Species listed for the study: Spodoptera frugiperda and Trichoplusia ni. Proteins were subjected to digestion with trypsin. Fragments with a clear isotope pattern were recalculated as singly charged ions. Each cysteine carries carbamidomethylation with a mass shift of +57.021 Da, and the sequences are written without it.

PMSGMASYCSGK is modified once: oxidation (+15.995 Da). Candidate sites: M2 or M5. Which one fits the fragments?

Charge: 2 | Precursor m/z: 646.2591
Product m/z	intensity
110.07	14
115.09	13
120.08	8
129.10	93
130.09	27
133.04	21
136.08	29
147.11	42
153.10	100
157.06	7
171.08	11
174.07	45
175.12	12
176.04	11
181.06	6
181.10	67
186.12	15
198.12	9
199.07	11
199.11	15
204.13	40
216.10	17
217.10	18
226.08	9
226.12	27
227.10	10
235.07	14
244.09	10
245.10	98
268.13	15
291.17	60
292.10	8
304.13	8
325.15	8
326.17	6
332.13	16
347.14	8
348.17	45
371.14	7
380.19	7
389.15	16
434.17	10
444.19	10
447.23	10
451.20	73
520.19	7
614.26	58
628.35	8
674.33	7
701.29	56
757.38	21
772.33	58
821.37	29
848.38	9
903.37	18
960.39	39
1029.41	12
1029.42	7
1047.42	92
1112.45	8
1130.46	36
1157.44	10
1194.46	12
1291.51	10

Answer: M2 (PM(ox)SGMASYCSGK). The ions b2 at 245.10, y9 at 960.39 and y10 at 1047.42 fit M2 and not M5.

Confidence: high
Labelled peaks: 147.11 y1 | 204.13 y2 | 291.17 y3 | 451.20 y4 | 614.26 y5 | 701.29 y6 | 772.33 y7 | 903.37 y8 | 960.39 y9 | 1047.42 y10 | 1194.46 y11 | 245.10 b2 | 332.13 b3 | 389.15 b4 | 520.19 b5 | 129.10 y1-H2O | 130.09 y1-NH3 | 186.12 y2-H2O | 434.17 y4-NH3 | 1029.41 y10-H2O | 1130.46 y11-CH4SO | 181.10 b2-CH4SO | 268.13 b3-CH4SO | 325.15 b4-CH4SO | 371.14 b4-H2O | 217.10 a2 | 304.13 a3 | 1291.51 parent | 235.07 int. M(ox)S | 292.10 int. M(ox)SG | 347.14 int. SGMA | 133.04 C(cam) immonium | 136.08 Y immonium